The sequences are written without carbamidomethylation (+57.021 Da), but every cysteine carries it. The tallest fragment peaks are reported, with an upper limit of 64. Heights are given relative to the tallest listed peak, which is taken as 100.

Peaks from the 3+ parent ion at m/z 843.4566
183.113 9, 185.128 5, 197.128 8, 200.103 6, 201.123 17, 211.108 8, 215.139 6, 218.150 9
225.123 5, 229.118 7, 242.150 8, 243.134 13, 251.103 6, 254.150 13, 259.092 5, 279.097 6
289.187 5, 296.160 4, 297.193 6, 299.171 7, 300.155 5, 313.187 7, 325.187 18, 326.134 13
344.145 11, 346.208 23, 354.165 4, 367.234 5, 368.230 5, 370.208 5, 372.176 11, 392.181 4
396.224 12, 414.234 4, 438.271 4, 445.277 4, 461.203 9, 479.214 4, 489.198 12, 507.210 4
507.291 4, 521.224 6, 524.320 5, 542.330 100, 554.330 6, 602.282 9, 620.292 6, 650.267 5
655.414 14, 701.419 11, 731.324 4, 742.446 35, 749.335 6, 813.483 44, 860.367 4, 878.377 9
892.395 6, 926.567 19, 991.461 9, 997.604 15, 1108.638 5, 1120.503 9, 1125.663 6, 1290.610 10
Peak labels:
m/z 218.150: y2 +AK
m/z 289.187: y3 +A
m/z 346.208: y4 +G
m/z 445.277: y5 +V
m/z 542.330: y6 +P
m/z 655.414: y7 +I
m/z 742.446: y8 +S
m/z 813.483: y9 +A
m/z 926.567: y10 +L
m/z 997.604: y11 +A
m/z 1125.663: y12 +Q
m/z 229.118: b2 +EV
m/z 344.145: b3 +D
m/z 507.210: b4 +Y
m/z 620.292: b5 +L
m/z 749.335: b6 +E
m/z 878.377: b7 +E
m/z 991.461: b8 +I
m/z 1120.503: b9 +E
m/z 1290.610: b11 +LG
m/z 1108.638: y12-NH3
m/z 554.330: y12-H2O²⁺
m/z 211.108: b2-H2O
m/z 326.134: b3-H2O
m/z 489.198: b4-H2O
m/z 602.282: b5-H2O
m/z 731.324: b6-H2O
m/z 860.367: b7-H2O
m/z 201.123: a2
m/z 479.214: a4
m/z 185.128: int. AL
m/z 197.128: int. PV
m/z 200.103: int. QA
m/z 215.139: int. LE-CO
m/z 225.123: int. LE-H2O
m/z 242.150: int. IQ
m/z 243.134: int. LE
m/z 251.103: int. DY-CO
m/z 254.150: int. PVG
m/z 259.092: int. EE
m/z 279.097: int. DY
m/z 299.171: int. GIQ
m/z 300.155: int. ELG
m/z 313.187: int. IQA
m/z 325.187: int. PVGA
m/z 354.165: int. LEE-H2O
m/z 367.234: int. IPVG
m/z 370.208: int. GIQA
m/z 372.176: int. LEE
m/z 392.181: int. DYL
m/z 396.224: int. PVGAA
m/z 521.224: int. DYLE
Possible sequences:
1. EVDYLEEIELGIQALASIPVGAAK (99%)
Mods: none; Mass error: +2.3 ppm; Share of listed intensity explained: 89%; Bonds covered: 20 of 23; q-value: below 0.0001; From protein: Regulator of ribonuclease activity A (rraA, B6EPM3); Position in protein: 98-121; Order taken from the database: E1-V2, L10-G11, A23-K24

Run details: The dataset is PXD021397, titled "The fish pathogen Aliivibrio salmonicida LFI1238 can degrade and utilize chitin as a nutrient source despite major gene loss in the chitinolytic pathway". The sample under study is from Aliivibrio salmonicida LFI1238. Sample conditions: strain: LFI1238; medium: minimal medium with 1% beta-chitin as sole carbon source; time: mid-exponential phase. For digestion, trypsin was used. Fragmentation by HCD; spectra measured on Q Exactive.